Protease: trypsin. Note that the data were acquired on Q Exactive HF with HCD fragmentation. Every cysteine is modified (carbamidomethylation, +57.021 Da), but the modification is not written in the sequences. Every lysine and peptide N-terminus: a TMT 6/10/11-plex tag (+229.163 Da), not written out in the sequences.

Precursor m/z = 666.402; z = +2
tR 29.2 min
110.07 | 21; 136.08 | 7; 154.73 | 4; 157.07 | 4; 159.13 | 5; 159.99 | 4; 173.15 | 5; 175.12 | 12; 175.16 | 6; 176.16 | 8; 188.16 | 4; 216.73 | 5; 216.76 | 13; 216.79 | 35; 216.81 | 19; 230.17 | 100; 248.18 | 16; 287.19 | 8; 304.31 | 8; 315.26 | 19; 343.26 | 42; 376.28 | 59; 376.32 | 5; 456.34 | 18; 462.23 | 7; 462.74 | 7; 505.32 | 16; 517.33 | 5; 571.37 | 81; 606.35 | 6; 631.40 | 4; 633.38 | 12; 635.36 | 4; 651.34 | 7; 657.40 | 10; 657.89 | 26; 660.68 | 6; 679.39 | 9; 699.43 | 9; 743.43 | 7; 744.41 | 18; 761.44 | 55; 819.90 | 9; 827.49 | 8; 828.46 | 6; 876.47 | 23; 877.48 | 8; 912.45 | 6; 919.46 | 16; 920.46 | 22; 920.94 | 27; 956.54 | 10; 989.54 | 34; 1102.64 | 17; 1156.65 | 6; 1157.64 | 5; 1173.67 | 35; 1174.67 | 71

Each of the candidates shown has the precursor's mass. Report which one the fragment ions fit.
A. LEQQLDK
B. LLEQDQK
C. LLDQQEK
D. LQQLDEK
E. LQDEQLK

C
Matched b and y ions: 4 for A, 7 for B, 12 for C, 6 for D and 4 for E.

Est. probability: 99%
Annotated peaks:
* 376.28 = y1
* 505.32 = y2
* 633.38 = y3
* 761.44 = y4
* 876.47 = y5
* 989.54 = y6
* 343.26 = b1
* 456.34 = b2
* 571.37 = b3
* 699.43 = b4
* 827.49 = b5
* 956.54 = b6
* 743.43 = y4-18
* 744.41 = y4-17
* 315.26 = a1
* 657.40 = precursor-18^2
* 657.89 = precursor-17^2
* 230.17 = tag ion